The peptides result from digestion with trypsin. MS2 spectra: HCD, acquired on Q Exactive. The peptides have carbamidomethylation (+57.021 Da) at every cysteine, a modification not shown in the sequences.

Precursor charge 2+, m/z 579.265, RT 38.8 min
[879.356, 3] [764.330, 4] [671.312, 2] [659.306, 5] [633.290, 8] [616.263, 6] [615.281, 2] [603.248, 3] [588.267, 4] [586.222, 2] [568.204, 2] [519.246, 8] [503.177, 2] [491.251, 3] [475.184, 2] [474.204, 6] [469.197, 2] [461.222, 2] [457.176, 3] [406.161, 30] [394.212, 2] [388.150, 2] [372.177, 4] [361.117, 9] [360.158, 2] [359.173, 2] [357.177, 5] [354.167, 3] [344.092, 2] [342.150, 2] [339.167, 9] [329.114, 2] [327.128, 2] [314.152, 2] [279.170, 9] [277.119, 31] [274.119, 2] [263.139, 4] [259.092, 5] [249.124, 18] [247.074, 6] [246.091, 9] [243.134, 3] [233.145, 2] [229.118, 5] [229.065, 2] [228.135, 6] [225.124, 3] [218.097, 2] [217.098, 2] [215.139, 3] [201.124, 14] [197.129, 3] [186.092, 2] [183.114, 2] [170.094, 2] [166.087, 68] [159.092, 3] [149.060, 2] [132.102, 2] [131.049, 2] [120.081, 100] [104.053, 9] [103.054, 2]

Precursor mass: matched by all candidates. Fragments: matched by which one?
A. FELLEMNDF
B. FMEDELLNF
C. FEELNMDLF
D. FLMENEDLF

C
Matches (b and y ions) = 2 for A, 1 for B, 8 for C and 4 for D.

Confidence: very strong
Fragment assignments:
- imm M, 104.053
- imm F, 120.081
- y1, 166.087
- int DL-CO, 201.124
- int EL-CO, 215.139
- int NM-CO, 218.097
- int EL-H2O, 225.124
- int LN, 228.135
- int DL, 229.118
- int EL, 243.134
- int NM, 246.091
- int MD, 247.074
- a2, 249.124
- int EE, 259.092
- b2, 277.119
- y2, 279.170
- int ELN-H2O, 339.167
- int EEL-H2O, 354.167
- int ELN, 357.177
- int LNM, 359.173
- int MDL, 360.158
- int NMD, 361.117
- int EEL, 372.177
- b3-H2O, 388.150
- b3, 406.161
- int LNMD, 474.204
- a4, 491.251
- b4, 519.246
- b5-H2O, 615.281
- b5-NH3, 616.263
- b5, 633.290
- b6, 764.330
- b7, 879.356